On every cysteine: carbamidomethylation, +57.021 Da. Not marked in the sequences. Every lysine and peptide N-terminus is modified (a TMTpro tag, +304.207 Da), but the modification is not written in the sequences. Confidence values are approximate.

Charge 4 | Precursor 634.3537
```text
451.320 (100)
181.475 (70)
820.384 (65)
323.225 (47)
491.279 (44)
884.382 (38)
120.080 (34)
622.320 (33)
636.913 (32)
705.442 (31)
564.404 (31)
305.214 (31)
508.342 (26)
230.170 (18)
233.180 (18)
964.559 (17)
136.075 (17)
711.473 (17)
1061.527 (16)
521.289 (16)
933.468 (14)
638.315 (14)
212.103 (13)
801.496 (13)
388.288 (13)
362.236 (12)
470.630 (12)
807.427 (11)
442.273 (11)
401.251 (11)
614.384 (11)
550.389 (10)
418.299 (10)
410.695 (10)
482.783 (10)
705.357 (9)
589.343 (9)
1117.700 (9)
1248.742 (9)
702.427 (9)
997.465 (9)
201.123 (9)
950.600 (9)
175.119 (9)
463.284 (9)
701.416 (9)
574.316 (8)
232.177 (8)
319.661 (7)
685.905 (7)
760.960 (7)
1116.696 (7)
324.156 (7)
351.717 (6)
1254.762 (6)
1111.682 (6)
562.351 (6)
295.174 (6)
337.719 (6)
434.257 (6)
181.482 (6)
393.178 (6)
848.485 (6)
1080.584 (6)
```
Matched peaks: {"451.320": "y1", "614.384": "y2", "701.416": "y3", "848.485": "y4", "442.273": "b1", "589.343": "b2", "295.174": "b2²⁺", "702.427": "b3", "351.717": "b3²⁺", "801.496": "b4", "401.251": "b4²⁺", "964.559": "b5", "482.783": "b5²⁺", "324.156": "internal PPE", "120.080": "immonium F", "136.075": "immonium Y", "305.214": "cleaved tag"}
Candidate peptides: {"HFIVYPPESAIQFSYK": "secure, 99%"}
Error: -0.4 ppm; Explained intensity: 28%; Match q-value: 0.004; Measured neutral mass: 2533.386 Da

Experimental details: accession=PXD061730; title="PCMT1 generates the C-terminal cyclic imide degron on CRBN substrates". Species in the dataset: Homo sapiens and Mus musculus. Sample details: run type: fraction series; material: hippocampus; tmt channels: wild type and Crbn knockout mice (4 each); fraction: 7. The proteins underwent trypsin digestion. Precursors were fragmented using HCD; instrument: Orbitrap Eclipse.